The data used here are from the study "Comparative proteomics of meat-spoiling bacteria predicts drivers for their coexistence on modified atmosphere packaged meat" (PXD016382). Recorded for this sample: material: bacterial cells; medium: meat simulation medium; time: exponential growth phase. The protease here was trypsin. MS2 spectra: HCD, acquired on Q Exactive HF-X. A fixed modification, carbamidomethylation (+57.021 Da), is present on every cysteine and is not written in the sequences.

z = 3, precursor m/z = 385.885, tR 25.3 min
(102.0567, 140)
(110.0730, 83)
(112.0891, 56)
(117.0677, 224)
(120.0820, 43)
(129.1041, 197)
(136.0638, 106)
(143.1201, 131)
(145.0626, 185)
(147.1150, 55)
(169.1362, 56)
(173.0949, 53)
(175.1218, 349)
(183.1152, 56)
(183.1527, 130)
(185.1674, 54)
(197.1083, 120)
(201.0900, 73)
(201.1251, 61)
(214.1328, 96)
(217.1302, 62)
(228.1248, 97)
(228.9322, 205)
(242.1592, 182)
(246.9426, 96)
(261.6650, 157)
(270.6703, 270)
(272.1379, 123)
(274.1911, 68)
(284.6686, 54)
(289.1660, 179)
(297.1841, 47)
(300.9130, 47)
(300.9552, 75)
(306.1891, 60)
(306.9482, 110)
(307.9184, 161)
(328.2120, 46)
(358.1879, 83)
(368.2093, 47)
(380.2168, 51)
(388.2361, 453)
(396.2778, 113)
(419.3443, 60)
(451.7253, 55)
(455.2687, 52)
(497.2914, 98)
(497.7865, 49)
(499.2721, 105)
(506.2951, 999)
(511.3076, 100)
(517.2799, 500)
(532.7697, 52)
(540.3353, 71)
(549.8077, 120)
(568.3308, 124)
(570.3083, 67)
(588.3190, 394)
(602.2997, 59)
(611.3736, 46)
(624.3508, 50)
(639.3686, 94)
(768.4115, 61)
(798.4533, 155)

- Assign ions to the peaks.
  175.12 (y1), 289.17 (y2), 388.24 (y3), 517.28 (y4), 588.32 (y5), 798.45 (y7), 506.30 (y9++), 549.81 (y10++), 145.06 (b2), 358.19 (b4), 228.12 (b5++), 568.33 (b6), 284.67 (b6++), 639.37 (b7), 768.41 (b8), 272.14 (y2-NH3), 499.27 (y4-H2O), 570.31 (y5-H2O), 497.29 (y9-H2O++), 497.79 (y9-NH3++), 117.07 (a2), 540.34 (a6), 611.37 (a7), 173.09 (AE-CO internal), 201.09 (AE internal), 214.13 (GR internal), 102.06 (imm. E), 112.09 (imm. R-NH3)

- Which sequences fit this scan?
  #1 GSGRPIAEVNR [0.99]

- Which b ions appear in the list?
  b2, b4, b5, b6, b7 and b8.

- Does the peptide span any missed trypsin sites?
  Missed cleavages: none.